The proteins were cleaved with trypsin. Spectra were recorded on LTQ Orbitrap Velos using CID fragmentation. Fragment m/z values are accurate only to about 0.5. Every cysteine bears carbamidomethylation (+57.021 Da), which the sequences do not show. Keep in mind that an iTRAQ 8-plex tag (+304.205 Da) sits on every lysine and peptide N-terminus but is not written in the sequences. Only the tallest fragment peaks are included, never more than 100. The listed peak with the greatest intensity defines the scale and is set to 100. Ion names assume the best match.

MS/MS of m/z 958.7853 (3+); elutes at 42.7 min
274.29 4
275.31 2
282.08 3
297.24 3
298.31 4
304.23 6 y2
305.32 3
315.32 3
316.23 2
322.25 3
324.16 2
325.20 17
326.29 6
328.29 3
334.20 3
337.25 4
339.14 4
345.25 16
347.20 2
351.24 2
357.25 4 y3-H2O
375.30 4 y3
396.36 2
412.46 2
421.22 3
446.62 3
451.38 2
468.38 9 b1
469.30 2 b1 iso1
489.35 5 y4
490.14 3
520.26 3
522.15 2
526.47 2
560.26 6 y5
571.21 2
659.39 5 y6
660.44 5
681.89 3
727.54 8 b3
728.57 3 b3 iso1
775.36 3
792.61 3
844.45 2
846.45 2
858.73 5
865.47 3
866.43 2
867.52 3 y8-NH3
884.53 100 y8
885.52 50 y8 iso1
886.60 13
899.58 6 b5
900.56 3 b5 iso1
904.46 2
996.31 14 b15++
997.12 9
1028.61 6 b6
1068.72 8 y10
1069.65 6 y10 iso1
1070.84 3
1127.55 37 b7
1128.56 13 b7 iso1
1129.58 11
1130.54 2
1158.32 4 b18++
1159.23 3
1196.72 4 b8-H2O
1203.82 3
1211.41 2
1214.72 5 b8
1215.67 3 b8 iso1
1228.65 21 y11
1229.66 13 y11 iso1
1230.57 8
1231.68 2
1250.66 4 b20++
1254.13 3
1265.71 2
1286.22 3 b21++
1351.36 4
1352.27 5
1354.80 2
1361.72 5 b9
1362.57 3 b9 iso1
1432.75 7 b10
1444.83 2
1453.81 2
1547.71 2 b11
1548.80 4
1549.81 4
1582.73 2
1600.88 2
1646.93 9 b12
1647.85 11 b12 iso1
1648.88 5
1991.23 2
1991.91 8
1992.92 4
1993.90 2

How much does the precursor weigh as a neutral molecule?
The value is 2873.334 Da, the product of (m/z − 1.00728) and 3.

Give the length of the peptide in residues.
It has 23 residues.

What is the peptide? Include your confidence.
#1 YCVGDEVSM[Oxidation]ADVCLAPQVANAER (secure, 99%)

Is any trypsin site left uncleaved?
No, none.